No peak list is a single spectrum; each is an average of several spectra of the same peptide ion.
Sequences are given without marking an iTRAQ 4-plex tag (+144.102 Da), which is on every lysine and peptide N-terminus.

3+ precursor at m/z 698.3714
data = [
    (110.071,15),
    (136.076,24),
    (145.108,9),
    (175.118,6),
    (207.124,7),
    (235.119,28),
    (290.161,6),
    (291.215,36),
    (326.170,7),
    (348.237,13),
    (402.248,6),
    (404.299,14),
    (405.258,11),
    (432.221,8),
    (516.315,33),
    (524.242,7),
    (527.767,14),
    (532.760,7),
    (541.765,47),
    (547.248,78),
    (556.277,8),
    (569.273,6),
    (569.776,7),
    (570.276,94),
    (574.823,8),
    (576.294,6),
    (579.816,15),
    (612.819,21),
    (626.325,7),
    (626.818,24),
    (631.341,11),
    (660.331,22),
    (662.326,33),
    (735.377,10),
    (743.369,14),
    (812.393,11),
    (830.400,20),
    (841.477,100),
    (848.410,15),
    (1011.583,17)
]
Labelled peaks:
175.118  y1
516.315  y4
631.341  y5
841.477  y7
1011.583  y9
574.823  y10²⁺
432.221  b3
547.248  b4
660.331  b5
848.410  b7
541.765  b9²⁺
570.276  b10²⁺
626.818  b11²⁺
743.369  b6-H2O
830.400  b7-H2O
532.760  b9-H2O²⁺
207.124  internal-PH-CO
235.119  internal-PH
326.170  internal-PLD
110.071  H immonium
145.108  intact tag
Proposed sequence: GTEDITSPHGIPLDLLDR [near certain]
Modified residues: only the fixed ones | Calculated mass: 2092.0922 Da | Bonds covered: 11 of 17

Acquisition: The specimen is from Plasmodium falciparum. Spectra were acquired by HCD fragmentation.